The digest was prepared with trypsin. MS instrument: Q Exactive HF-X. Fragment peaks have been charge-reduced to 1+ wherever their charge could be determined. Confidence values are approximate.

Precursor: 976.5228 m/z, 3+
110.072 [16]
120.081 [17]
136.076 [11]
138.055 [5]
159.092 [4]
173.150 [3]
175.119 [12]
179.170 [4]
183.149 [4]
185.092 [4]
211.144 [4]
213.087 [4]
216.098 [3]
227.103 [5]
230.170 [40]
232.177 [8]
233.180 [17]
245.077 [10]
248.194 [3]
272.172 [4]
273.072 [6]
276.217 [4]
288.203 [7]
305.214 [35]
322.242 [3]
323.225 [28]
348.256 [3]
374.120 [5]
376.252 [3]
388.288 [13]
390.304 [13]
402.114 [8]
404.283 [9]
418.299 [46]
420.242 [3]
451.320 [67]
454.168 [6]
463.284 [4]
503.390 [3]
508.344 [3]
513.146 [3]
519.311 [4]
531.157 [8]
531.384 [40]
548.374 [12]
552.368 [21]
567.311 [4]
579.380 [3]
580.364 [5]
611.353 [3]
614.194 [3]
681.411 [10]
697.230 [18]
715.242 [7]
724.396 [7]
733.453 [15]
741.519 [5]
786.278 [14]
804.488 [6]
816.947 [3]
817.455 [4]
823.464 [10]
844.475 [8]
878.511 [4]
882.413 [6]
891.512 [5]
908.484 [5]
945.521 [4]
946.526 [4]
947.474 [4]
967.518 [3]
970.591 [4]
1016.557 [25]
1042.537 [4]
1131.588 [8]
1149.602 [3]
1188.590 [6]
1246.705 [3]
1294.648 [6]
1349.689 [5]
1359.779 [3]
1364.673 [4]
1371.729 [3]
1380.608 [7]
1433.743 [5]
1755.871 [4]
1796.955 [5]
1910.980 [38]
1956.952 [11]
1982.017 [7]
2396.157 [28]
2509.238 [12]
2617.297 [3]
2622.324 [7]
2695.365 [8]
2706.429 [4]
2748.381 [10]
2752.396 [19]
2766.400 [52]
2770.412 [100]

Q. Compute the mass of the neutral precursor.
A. Neutral mass = 3 × (m/z − 1.00728) = 2926.547 Da.

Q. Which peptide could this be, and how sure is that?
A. (tmtpro)-LLPLNDC(cam)RYALYDATYETK(tmtpro)
Posterior probability: 99%

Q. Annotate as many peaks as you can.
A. 451.320 y1+, 418.299 b1+, 531.384 b2+, 305.214 intact tag, 1016.557 y6+, 552.368 y2+, 390.304 a1+, 136.076 immonium Y, 681.411 y3+, 844.475 y4+, 1131.588 y7+, 1294.648 y8+, 1188.590 b17++, 1796.955 b12+, 741.519 b4+, 946.526 y5+ iso1, 945.521 y5+, 817.455 b11++, 1042.537 b15++, 970.591 b6+, 503.390 a2+